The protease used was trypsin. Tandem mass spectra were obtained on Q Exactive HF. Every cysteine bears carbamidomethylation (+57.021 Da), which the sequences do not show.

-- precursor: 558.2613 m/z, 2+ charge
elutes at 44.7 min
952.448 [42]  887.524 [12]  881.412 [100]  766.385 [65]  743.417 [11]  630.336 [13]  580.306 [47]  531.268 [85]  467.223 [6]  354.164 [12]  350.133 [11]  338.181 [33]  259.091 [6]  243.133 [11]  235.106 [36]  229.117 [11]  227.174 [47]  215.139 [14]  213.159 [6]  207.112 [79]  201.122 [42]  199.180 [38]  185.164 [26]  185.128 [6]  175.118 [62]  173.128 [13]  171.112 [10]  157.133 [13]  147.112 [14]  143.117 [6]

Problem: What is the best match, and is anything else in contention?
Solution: YADWIEYR
Confidence in the match: almost certain, 99%

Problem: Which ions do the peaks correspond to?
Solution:
175.118 → y1
338.181 → y2
467.223 → y3
580.306 → y4
766.385 → y5
881.412 → y6
952.448 → y7
235.106 → b2
350.133 → b3
207.112 → a2
215.139 → IE-CO internal
243.133 → IE internal

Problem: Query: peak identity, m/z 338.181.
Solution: The peak at m/z 338.181 is assigned to y2, which represents the last 2 residues (YR), charge 1+.